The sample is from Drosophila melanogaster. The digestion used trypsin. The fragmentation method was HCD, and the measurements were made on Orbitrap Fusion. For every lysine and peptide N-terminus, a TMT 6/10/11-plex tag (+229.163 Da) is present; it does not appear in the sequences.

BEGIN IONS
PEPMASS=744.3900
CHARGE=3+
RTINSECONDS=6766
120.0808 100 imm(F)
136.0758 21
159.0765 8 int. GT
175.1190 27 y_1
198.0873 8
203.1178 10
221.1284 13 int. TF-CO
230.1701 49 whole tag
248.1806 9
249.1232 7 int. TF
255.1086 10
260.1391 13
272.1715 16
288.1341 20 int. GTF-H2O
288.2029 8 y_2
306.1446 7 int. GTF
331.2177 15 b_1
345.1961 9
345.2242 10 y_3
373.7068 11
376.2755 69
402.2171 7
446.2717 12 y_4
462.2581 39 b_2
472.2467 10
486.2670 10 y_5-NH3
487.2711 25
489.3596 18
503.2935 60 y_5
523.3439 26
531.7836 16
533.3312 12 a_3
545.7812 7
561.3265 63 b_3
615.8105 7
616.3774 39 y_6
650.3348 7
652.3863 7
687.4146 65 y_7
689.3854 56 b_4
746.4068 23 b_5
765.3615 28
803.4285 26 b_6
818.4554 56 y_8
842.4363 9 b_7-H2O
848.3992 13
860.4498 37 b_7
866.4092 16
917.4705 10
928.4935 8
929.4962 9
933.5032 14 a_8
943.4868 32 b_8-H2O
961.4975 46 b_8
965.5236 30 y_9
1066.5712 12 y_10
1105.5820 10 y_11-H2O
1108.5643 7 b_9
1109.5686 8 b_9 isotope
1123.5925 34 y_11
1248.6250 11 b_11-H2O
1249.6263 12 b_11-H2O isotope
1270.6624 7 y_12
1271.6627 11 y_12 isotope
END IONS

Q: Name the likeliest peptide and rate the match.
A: TMVQGGGTFGTFMAIGTGIR, 0.99

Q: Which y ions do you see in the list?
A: y1, y2, y3, y4, y5, y6, y7, y8, y9, y10, y11 and y12.

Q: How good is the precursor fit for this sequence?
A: The calculated m/z is 744.3887, so the error is +1.8 ppm.